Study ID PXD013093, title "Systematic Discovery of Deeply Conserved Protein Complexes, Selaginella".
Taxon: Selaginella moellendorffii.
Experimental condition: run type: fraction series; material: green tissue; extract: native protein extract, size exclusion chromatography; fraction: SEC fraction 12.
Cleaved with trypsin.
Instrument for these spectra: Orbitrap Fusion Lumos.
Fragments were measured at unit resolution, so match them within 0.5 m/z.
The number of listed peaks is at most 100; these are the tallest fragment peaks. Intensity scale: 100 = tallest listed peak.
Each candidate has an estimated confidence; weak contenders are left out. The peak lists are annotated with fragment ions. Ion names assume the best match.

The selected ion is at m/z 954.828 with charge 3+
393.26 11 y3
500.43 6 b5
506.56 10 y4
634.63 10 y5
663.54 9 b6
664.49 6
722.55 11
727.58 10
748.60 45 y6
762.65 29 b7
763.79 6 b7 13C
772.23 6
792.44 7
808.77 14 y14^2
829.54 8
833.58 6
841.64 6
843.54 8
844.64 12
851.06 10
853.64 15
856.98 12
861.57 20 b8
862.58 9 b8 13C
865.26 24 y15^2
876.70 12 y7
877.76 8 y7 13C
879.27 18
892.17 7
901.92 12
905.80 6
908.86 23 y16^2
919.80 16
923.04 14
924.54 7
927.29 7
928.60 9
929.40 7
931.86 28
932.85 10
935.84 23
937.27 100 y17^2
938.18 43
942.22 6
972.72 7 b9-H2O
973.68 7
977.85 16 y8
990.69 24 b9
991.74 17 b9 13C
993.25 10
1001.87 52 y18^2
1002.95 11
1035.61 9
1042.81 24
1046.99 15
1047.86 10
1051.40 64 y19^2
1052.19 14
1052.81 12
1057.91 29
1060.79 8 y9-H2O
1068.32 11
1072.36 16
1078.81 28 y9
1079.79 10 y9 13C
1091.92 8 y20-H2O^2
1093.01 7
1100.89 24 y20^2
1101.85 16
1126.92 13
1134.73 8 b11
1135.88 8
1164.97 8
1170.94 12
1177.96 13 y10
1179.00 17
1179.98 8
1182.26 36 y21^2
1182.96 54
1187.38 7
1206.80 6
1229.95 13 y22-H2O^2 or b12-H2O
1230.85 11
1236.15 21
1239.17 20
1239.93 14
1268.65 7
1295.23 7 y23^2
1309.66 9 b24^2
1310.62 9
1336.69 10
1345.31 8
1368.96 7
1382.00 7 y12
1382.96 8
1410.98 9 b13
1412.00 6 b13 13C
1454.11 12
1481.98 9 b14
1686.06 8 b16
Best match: GSEIIYVVEGSLYAGFVTTQNQLFAR
Reliability: very strong, 99%
Molecular formula: C131H200N32O40; Intensity explained: 48%; Neutral mass: 2861.462 Da; Stretches of unproven order: G1-E3, G15-F16, A25-R26